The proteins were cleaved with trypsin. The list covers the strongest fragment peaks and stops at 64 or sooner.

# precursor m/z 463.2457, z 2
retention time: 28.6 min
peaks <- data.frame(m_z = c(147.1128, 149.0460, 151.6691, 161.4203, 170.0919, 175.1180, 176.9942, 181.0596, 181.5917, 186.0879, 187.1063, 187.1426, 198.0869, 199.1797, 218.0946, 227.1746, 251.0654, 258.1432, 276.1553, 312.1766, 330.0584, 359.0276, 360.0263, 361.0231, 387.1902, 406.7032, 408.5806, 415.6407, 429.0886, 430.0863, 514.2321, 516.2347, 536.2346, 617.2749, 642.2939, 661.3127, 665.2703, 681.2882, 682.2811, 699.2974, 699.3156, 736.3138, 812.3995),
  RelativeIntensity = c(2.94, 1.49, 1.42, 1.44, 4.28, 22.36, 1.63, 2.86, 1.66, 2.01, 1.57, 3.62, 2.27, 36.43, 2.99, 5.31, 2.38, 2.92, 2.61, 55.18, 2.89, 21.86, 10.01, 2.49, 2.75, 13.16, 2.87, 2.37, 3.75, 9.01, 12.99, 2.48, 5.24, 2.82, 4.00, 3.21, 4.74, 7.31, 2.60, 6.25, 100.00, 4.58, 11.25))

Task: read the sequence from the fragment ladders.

The neutral mass is 924.477 Da for the 2+ precursor at m/z 463.2457.

y ladder, read from the C-terminal end, beginning with water plus a proton (19.018):
y1 175.1180: +156.1002 = R
y2 312.1766: +137.0586 = H
y4 514.2321: +202.0555 = tentatively D + S, order unknown
y5 642.2939: +128.0618 = Q
y6 699.3156: +57.0217 = G
y7 812.3995: +113.0839 = L/I
Mass difference, last y ion to MH+: 113.08 = L/I

Together the steps give LLGQ<gap 202.0555>HR, with each open stretch written as its mass. I and L are not distinguished.

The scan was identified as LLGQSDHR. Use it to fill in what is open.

202.0555 Da is SD, whose residues add up to 202.059.
Whole peptide: calculated 924.478 Da, measured 924.477.

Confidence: confident
Assigned peaks:
175.12	y(1)
186.09	int GQ
199.18	a(2)
227.17	b(2)
312.18	y(2)
406.70	y(7)^2
514.23	y(4)
642.29	y(5)
699.32	y(6)
812.40	y(7)